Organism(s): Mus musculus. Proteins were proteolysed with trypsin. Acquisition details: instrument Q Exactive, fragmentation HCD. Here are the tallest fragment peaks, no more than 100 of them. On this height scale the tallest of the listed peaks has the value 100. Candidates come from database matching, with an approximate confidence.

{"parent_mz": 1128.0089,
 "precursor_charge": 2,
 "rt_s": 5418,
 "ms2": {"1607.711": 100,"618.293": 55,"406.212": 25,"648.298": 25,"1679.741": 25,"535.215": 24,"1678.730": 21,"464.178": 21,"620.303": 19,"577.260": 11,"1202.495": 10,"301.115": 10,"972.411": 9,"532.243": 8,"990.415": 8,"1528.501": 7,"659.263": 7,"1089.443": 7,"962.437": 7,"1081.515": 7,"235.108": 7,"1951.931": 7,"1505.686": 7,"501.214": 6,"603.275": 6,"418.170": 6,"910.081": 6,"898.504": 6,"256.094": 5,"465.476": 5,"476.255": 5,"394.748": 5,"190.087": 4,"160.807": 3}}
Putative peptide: GGDYALAPGSQSSDMSLPDC(cam)KV (confidence 60%)
What each peak is:
- 406.21: y3
- 618.29: y5
- 1607.71: y15
- 1678.73: y16
- 464.18: b5
- 577.26: b6
- 648.30: b7
- 620.30: a7
- 235.11: YA internal
- 501.21: PDC(cam)K internal
- 1679.74: y16 isotope